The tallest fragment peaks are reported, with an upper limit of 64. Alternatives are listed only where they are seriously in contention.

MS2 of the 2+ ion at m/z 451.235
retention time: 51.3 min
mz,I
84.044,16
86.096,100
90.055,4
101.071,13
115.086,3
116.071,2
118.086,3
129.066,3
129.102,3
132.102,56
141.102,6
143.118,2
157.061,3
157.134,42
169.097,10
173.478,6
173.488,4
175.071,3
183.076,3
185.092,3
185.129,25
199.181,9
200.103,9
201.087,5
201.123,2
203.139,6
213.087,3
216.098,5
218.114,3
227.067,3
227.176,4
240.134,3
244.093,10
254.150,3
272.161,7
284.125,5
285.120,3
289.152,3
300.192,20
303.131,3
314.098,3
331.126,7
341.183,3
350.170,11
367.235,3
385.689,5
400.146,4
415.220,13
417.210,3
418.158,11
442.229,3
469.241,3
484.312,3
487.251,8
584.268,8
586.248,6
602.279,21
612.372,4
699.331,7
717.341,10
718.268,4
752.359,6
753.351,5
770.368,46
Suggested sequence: ALSSQDPAL (99%)
Cleavages seen: 6 of 8; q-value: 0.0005; Protein match: Zinc finger protein 74 (ZNF74, Q16587); Protein positions: 12-20; Precursor neutral mass: 900.455 Da; Order taken from the database: A1-L2, S4-Q5
Annotation: 84.044 is imm Q-NH3 | 86.096 is imm L/I | 101.071 is imm Q | 132.102 is y1 | 141.102 is internal PA-CO | 157.061 is internal SS-H2O | 157.134 is a2 | 169.097 is internal PA | 175.071 is internal SS | 185.092 is internal DP-CO | 185.129 is b2 | 201.123 is internal LS | 203.139 is y2 | 213.087 is internal DP | 216.098 is internal SQ | 244.093 is internal QD | 254.150 is b3-H2O | 272.161 is b3 | 284.125 is internal DPA | 285.120 is internal SSQ-H2O | 300.192 is y3 | 303.131 is internal SSQ | 331.126 is internal SQD | 341.183 is b4-H2O | 415.220 is y4 | 418.158 is internal SSQD | 442.229 is precursor-H2O 2+ | 469.241 is b5-H2O | 487.251 is b5 | 584.268 is b6-H2O | 602.279 is b6 | 699.331 is b7 | 717.341 is y7 | 752.359 is b8-H2O | 770.368 is b8
Probably co-isolated: LLSAVQAQA (2+), giving 90.055 is y1 | 218.114 is y2 | 227.176 is b2 | 289.152 is y3 | 417.210 is y4 | 484.312 is b5 | 612.372 is b6

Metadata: The material is from Homo sapiens. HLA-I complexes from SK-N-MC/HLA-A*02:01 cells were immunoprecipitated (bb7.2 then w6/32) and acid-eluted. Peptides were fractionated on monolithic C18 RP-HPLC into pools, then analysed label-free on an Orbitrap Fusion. Experimental condition: run type: fraction series; strain: SK-N-MC expressing HLA-A*02:01; material: cells; health: Ewing sarcoma; treatment: interferon gamma; dose: 100 IU/mL; time: 24 h; extract: HLA class I peptides (bb7.2 immunoprecipitation); fraction: 3. No protease was used to prepare these peptides. The spectra come from Orbitrap Fusion, and fragmentation was by HCD.